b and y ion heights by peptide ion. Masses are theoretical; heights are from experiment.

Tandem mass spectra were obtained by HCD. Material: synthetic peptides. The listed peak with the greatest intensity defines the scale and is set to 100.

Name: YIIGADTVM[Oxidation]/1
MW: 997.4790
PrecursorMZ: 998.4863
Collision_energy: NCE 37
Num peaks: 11
166.053 100 y1
265.122 67 y2
277.155 100 b2
366.169 5 y3
390.239 6 b3
447.260 11 b4
481.196 1 y4
518.297 3 b5
633.324 2 b6
722.339 1 y7
734.372 1 b7

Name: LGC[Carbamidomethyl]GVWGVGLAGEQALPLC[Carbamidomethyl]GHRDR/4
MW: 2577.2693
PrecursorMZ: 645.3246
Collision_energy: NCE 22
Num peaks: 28
171.113 7 b2
175.119 5 y1
441.563 6 y11(3+)
457.225 2 y7(2+)
487.233 18 b5
503.584 7 y13(3+)
505.751 20 y8(2+)
527.263 14 y14(3+)
562.293 25 y9(2+)
564.958 9 y15(3+)
583.965 26 y16(3+)
597.812 42 y10(2+)
616.988 22 y17(3+)
635.995 8 y18(3+)
640.327 15 y5
661.841 44 y11(2+)
673.313 9 b6
698.022 11 y19(3+)
726.362 22 y12(2+)
730.334 18 b7
754.873 100 y13(2+)
790.392 58 y14(2+)
829.403 17 b8
846.934 12 y15(2+)
875.444 37 y16(2+)
886.424 25 b9
999.508 12 b10
1070.545 4 b11

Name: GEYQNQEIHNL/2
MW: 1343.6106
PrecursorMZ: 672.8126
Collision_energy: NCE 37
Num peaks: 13
132.102 3 y1
187.071 29 b2
246.145 14 y2
350.135 12 b3
383.204 100 y3
478.193 2 b4
496.288 22 y4
625.330 12 y5
720.295 3 b6
753.389 6 y6
867.432 21 y7
995.490 6 y8
1158.554 4 y9

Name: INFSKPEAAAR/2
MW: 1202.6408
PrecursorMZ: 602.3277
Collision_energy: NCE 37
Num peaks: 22
175.119 10 y1
228.134 32 b2
246.156 1 y2
307.666 4 y6(2+)
317.193 2 y3
371.714 4 y7(2+)
375.203 5 b3
388.230 12 y4
415.230 2 y8(2+)
462.235 1 b4
479.753 1 b9(2+)
488.764 4 y9(2+)
515.272 1 b10(2+)
517.273 4 y5
545.786 6 y10(2+)
614.326 100 y6
687.382 1 b6
742.421 14 y7
829.453 27 y8
958.499 1 b9
976.521 16 y9
1090.564 4 y10

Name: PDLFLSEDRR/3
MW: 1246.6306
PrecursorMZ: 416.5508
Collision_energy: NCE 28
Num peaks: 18
166.114 8 y2(2+)
175.119 4 y1
213.087 16 b2
223.627 7 y3(2+)
288.148 1 y4(2+)
326.171 4 b3
331.220 10 y2
331.664 3 y5(2+)
388.206 10 y6(2+)
446.247 1 y3
461.741 25 y7(2+)
473.239 2 b4
518.283 56 y8(2+)
575.796 100 y9(2+)
586.324 1 b5
662.322 1 y5
775.406 1 y6
917.425 1 b8